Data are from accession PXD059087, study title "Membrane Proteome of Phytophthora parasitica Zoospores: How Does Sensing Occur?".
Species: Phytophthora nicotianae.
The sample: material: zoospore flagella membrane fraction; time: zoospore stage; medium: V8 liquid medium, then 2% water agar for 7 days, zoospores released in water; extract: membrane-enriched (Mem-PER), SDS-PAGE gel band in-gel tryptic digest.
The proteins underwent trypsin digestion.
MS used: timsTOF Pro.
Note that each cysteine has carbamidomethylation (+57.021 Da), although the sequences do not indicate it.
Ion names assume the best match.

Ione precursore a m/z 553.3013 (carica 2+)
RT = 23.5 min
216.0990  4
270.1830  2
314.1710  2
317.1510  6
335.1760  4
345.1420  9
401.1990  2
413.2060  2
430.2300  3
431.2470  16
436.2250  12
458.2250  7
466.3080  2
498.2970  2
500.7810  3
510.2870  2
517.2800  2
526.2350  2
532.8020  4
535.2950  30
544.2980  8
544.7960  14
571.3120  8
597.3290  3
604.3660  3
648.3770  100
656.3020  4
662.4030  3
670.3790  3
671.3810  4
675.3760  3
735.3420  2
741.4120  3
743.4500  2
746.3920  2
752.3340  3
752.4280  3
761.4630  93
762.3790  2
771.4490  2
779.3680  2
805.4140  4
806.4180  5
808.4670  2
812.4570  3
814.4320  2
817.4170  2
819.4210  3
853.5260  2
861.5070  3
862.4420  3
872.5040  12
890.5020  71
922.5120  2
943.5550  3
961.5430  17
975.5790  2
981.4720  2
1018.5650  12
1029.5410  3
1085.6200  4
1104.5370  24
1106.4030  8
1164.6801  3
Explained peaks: 648.3770 = y6, 761.4630 = y7, 890.5020 = y8, 535.2950 = y5, 961.5430 = y9, 436.2250 = y4, 1018.5650 = y10, 345.1420 = b4, 571.3120 = b6, 544.2980 = prec-H2O++, 458.2250 = b5, 216.0990 = b3, 335.1760 = y3, 430.2300 = a5, 500.7810 = y10-H2O++, 670.3790 = b7, 743.4500 = y7-H2O, 314.1710 = int AEI, 517.2800 = y5-H2O
Peptide call: SGAEILVTGMK
Match confidence: confident
PTMs: none
Chemical formula: C47H84N12O16S
Matched intensity: 68%
Backbone bonds with an ion: 8 of 10
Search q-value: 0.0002
Species: Phytophthora nicotianae
Cleavage: one end was not made by the enzyme
Order taken from the database: G9-K11